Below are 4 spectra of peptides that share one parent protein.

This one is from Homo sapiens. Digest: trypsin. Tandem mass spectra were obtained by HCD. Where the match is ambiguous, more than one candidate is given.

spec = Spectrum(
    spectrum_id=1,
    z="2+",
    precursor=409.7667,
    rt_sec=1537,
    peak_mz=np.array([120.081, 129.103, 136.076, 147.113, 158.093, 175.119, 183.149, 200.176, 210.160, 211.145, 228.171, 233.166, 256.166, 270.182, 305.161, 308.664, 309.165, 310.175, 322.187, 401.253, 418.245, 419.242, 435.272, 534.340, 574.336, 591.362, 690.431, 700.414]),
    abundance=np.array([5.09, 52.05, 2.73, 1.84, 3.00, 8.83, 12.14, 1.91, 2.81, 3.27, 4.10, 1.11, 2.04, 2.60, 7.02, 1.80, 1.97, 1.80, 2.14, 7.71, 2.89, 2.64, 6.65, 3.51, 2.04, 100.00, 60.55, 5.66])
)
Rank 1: KVGVIFR (0.99)
Matched peaks:
175.119 → y1
322.187 → y2
435.272 → y3
534.340 → y4
591.362 → y5
690.431 → y6
228.171 → b2
158.093 → y1-NH3
305.161 → y2-NH3
418.245 → y3-NH3
574.336 → y5-NH3
210.160 → b2-H2O
211.145 → b2-NH3
200.176 → a2
401.253 → precursor-NH3++
256.166 → int VGV
270.182 → int GVI
120.081 → immonium F

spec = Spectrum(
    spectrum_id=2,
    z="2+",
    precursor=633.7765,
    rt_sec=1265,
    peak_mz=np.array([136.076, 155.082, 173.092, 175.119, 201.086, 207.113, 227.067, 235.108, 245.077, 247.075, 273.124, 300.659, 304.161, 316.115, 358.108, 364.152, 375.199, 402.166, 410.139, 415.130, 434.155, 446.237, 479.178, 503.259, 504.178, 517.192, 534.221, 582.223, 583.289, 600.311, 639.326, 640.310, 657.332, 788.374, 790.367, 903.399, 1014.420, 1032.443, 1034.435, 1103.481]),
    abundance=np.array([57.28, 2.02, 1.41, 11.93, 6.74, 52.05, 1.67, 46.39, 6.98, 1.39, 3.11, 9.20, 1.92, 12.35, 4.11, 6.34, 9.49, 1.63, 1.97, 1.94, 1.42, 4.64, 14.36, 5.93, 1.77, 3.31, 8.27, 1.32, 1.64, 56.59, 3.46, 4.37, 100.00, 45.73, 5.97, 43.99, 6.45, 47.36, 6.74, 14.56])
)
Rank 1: YAEDMGPGAAER (0.99)
Matched peaks:
175.119 → y1
304.161 → y2
375.199 → y3
446.237 → y4
503.259 → y5
600.311 → y6
300.659 → y6++
657.332 → y7
788.374 → y8
903.399 → y9
1032.443 → y10
1103.481 → y11
235.108 → b2
364.152 → b3
479.178 → b4
583.289 → y6-NH3
639.326 → y7-H2O
640.310 → y7-NH3
207.113 → a2
155.082 → int GP
173.092 → int AE-CO
201.086 → int AE
227.067 → int ED-H2O
245.077 → int ED
247.075 → int DM
316.115 → int AED
136.076 → immonium Y

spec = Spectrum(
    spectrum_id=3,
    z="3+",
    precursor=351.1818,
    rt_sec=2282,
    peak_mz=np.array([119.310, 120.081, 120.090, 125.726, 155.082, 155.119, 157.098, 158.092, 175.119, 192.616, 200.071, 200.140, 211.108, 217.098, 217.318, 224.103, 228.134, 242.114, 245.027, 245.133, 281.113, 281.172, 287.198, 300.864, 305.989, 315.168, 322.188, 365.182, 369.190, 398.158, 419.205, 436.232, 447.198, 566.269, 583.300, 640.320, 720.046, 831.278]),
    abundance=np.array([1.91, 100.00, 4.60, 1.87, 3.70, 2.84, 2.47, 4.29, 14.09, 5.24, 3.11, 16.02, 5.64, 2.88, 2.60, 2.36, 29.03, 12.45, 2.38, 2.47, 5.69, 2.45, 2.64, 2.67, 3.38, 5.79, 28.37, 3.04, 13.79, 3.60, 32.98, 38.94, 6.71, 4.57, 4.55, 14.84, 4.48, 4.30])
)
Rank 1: NLSPGFNFR (0.99)
Matched peaks:
175.119 → y1
322.188 → y2
436.232 → y3
583.300 → y4
640.320 → y5
369.190 → y6++
228.134 → b2
315.168 → b3
158.092 → y1-NH3
419.205 → y3-NH3
566.269 → y4-NH3
211.108 → b2-NH3
200.140 → a2
155.082 → int PG
224.103 → int SPG-H2O
242.114 → int SPG
120.081 → immonium F

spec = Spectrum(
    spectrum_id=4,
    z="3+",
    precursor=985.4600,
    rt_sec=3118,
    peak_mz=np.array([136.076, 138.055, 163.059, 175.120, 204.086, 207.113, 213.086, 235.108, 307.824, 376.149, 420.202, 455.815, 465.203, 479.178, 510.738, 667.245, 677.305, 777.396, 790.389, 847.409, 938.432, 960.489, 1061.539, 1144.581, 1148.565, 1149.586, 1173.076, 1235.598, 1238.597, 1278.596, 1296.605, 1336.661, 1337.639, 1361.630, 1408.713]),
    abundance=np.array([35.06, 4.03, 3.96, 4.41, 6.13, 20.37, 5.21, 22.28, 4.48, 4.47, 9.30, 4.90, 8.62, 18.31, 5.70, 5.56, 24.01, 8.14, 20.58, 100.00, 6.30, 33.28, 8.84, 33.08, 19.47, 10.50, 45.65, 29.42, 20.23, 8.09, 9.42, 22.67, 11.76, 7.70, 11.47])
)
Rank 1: YAEDMGPGAAERDLAATSSTLGLQENMR (0.99)
Matched peaks:
175.120 → y1
420.202 → y3
677.305 → y5
790.389 → y6
847.409 → y7
960.489 → y8
1061.539 → y9
1148.565 → y10
1235.598 → y11
1336.661 → y12
1144.581 → y22++
1173.076 → y23++
1238.597 → y24++
235.108 → b2
479.178 → b4
667.245 → b6
207.113 → a2
136.076 → immonium Y

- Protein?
  P2X purinoceptor 1 (P2RX1, P51575).

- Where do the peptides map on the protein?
  KVGVIFR (28-34), NLSPGFNFR (284-292), YAEDMGPGAAER (370-381), YAEDMGPGAAERDLAATSSTLGLQENMR (370-397).

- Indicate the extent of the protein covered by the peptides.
  They account for 44 of the protein's 399 residues (11%).